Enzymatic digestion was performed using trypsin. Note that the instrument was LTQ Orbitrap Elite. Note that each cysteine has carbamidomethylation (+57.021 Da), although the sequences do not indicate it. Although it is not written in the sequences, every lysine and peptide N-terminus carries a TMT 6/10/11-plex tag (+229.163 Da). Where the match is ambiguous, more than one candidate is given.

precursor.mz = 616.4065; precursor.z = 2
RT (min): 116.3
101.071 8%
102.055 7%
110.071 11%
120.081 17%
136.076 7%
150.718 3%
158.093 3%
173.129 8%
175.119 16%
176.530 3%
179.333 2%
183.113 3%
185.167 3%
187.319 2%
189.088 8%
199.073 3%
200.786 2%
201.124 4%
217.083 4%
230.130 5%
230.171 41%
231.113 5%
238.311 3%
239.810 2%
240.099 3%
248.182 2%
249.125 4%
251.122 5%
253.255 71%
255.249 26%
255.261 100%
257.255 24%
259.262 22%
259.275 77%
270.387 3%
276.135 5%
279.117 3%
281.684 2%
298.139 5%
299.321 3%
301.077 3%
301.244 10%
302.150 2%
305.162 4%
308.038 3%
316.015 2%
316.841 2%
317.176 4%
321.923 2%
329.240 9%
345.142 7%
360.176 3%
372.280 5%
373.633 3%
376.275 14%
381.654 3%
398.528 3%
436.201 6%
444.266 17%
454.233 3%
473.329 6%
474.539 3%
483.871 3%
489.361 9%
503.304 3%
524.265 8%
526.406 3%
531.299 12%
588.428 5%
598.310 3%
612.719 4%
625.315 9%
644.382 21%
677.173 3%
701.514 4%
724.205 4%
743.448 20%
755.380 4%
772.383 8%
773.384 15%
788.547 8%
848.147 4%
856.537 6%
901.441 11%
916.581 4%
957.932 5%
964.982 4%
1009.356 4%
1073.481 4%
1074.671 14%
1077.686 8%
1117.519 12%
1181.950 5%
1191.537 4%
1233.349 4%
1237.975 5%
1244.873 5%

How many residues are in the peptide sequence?
Residue count: 7.

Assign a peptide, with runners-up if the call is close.
VDSLVIK (confident, 98%)

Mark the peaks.
230.17 [tag ion] | 644.38 [b4] | 743.45 [b5] | 444.27 [b2] | 376.28 [y1] | 531.30 [b3] | 301.24 [a1] | 489.36 [y2] | 329.24 [b1] | 788.55 [y5] | 856.54 [b6] | 588.43 [y3] | 701.51 [y4] | 503.30 [a3]

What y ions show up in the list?
y1, y2, y3, y4 and y5.

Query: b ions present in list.
b1, b2, b3, b4, b5 and b6.

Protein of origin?
Galectin (A0A0C5Q4G0), residues 340 to 346; it is shared, with other genes numbering 2.